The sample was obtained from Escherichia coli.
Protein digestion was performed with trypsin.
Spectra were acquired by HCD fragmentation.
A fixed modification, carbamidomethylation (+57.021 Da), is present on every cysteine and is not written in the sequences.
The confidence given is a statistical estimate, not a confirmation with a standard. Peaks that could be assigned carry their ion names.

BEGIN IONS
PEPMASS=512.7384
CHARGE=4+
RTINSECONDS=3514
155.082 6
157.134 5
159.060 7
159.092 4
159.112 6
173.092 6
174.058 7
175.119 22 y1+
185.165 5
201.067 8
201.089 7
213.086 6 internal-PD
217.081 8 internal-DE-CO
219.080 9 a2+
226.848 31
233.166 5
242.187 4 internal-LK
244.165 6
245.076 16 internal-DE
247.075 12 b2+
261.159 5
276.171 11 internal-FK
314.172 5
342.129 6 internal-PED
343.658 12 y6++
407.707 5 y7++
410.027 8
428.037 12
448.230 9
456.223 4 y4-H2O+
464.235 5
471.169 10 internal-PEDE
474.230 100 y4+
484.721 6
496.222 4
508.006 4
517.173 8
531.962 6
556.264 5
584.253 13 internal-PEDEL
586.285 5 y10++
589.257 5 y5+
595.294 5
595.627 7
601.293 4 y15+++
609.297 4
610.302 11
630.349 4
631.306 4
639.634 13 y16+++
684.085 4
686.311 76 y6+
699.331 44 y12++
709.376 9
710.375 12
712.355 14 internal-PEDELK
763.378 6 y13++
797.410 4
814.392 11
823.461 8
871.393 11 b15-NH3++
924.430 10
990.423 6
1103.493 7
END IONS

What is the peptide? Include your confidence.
{"MDEFKPEDELKPDPSDR": "99%"}

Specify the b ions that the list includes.
b2.

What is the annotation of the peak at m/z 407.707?
m/z: 407.707 | Ion: y7++ | Description: the last 7 residues (KPDPSDR), charge 2+

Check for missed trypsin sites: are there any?
No.